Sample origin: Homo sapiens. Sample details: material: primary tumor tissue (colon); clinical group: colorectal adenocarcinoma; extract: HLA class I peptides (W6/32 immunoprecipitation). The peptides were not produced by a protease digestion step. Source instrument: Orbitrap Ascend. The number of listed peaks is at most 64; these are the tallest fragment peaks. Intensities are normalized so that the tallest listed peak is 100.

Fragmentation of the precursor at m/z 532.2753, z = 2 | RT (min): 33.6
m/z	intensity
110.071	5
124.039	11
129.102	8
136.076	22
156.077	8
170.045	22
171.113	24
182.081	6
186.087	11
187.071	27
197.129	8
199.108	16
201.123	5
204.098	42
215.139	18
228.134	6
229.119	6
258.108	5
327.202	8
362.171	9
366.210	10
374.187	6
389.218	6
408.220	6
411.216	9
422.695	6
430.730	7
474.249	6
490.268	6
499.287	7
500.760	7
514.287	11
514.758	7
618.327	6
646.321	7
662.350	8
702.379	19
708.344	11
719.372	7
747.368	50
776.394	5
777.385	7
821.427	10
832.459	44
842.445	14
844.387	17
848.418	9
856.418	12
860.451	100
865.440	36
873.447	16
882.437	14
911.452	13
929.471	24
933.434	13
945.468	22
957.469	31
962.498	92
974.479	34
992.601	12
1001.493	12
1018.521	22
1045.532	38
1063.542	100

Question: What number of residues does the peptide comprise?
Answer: Number of residues: 9.

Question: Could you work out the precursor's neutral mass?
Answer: The calculation (m/z − 1.00728) × 2 returns 1062.536 Da.

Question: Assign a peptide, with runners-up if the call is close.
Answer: TPYKQEINA (prob. 99%)

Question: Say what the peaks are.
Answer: imm Y at 136.076; a2 at 171.113; y2-18 at 186.087; y2-17 at 187.071; b2 at 199.108; y2 at 204.098; int(IN) at 228.134; int(QE) at 258.108; b3 at 362.171; b6^2 at 374.187; int(PYK) at 389.218; b7^2 at 430.730; b4 at 490.268; int(KQEI) at 499.287; b5 at 618.327; int(PYKQE) at 646.321; y6 at 702.379; a6 at 719.372; b6 at 747.368; a7 at 832.459; b7-18 at 842.445; y7-17 at 848.418; b7 at 860.451; y7 at 865.440; y8-17 at 945.468; b8-17 at 957.469; y8 at 962.498; precursor at 1063.542

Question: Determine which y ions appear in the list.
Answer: y2, y6, y7 and y8.

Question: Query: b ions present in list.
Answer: b2, b3, b4, b5, b6 and b7.

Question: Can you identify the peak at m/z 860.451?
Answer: m/z 860.451 is identified as b7, representing the first 7 residues (TPYKQEI), charge 1+.